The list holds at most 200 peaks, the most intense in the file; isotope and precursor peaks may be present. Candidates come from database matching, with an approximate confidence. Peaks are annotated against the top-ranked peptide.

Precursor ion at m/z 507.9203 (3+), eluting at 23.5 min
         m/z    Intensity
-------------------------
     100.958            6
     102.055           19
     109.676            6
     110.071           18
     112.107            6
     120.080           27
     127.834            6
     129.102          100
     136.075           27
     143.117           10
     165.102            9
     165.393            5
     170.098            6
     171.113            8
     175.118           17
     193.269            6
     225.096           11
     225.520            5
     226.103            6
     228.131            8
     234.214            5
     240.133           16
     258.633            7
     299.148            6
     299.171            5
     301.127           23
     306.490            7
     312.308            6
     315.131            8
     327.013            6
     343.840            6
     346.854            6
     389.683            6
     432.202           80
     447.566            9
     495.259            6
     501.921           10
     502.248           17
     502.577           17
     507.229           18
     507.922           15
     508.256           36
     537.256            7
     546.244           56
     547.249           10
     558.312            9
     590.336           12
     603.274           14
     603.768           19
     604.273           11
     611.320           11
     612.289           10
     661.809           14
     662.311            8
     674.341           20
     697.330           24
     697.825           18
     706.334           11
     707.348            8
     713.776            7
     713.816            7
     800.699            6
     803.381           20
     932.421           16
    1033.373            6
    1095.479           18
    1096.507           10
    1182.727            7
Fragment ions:
- y1 +R, 175.118
- y3 +PC(+57.02), 432.202
- y4 +N, 546.244
- y5 +K, 674.341
- y6 +E, 803.381
- y7 +E, 932.421
- y8 +Y, 1095.479
- y10++ +VQ, 661.809
- y11++ +A, 697.330
- b5, 590.336
- y9-H2O++, 603.274
- y9-NH3++, 603.768
- b9-NH3++, 537.256
- precursor-H2O+++, 501.921
- precursor-NH3+++, 502.248
- precursor+++, 507.922
- int. AV-CO, 143.117
- int. AV, 171.113
- int. AVQ, 299.171
- immonium E, 102.055
- immonium Y, 136.075
- y4 isotope, 547.249
- y9-NH3++ isotope, 604.273
- y10++ isotope, 662.311
Rank 1: KAVQYEEKNPC(+57.02)R
Reliability: 0.99
Other possibilities: none close
Mods: carbamidomethylation on C11 | Formula: C64H104N20O21S | Mass error: -1.0 ppm | Explained intensity: 47% | Protein match: Syntaxin-11 (STX11, O75558) | Species: Homo sapiens | Measured neutral mass: 1520.739 Da

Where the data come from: Material from Homo sapiens was analysed. The peptides come from proteins digested with trypsin. Acquired with HCD fragmentation.